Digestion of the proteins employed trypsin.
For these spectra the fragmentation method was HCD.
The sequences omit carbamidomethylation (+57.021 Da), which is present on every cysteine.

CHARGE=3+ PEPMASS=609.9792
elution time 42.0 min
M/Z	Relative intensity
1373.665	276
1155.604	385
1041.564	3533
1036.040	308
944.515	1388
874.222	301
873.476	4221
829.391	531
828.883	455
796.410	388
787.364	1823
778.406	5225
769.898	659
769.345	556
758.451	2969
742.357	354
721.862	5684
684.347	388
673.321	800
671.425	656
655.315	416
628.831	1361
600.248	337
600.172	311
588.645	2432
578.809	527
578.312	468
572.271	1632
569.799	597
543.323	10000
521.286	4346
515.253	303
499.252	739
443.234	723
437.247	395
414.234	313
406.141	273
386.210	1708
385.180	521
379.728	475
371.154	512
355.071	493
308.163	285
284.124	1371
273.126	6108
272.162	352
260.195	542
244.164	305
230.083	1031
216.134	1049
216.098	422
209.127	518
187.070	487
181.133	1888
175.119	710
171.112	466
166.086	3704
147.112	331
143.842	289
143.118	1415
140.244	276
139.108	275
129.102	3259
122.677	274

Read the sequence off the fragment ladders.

With a charge of 3+, the precursor at m/z 609.9792 amounts to 1826.916 Da as a neutral molecule.

y ions, from the C-terminus, starting at water plus a proton (19.018):
y1 175.119: +156.101 = R
y(n) 543.323: +368.204 = a stretch of undetermined residues
y(n) 671.425: +128.102 = K
y(n) 758.451: +87.026 = S
y(n) 873.476: +115.025 = D
y(n) 944.515: +71.039 = A
y(n) 1041.564: +97.049 = P
y(n) 1155.604: +114.040 = N
Last y -> MH+ (whole peptide): 672.32 = a stretch of undetermined residues

From a start of one proton (1.007), the b ions read from the N-terminal end:
b(n) 273.126: +272.119 = a stretch of undetermined residues
b(n) 386.210: +113.084 = L/I
b(n) 443.234: +57.024 = G
b(n) 572.271: +129.037 = E
b(n) 673.321: +101.050 = T
b(n) 787.364: +114.043 = N

Together the steps give <272.119>LGETNPADSK<368.204>R, with each open stretch written as its mass. L stands for leucine or isoleucine, which have the same mass.

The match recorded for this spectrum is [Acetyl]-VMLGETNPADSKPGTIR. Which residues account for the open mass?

Gap 272.119 -> [Acetyl]-VM (272.119)
Gap 368.204 -> PGTI (368.206)
Total: 1826.920 Da calculated, 1826.916 Da from the precursor.

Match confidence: high, 99%
Peak identities:
* 175.119 = y1
* 543.323 = y5
* 272.162 = y5 2+
* 671.425 = y6
* 758.451 = y7
* 379.728 = y7 2+
* 873.476 = y8
* 437.247 = y8 2+
* 944.515 = y9
* 1041.564 = y10
* 521.286 = y10 2+
* 1155.604 = y11
* 578.312 = y11 2+
* 628.831 = y12 2+
* 721.862 = y14 2+
* 778.406 = y15 2+
* 273.126 = b2
* 386.210 = b3
* 443.234 = b4
* 572.271 = b5
* 673.321 = b6
* 787.364 = b7
* 569.799 = y11-NH3 2+
* 684.347 = y13-H2O 2+
* 769.898 = y15-NH3 2+
* 655.315 = b6-H2O
* 769.345 = b7-H2O
* 143.118 = int(LG-CO)
* 171.112 = int(LG)
* 187.070 = int(GE)
* 216.098 = int(TN)
* 216.134 = int(SK)
* 284.124 = int(PAD)
* 371.154 = int(PADS)
* 499.252 = int(PADSK)
* 578.809 = y11 2+ 13C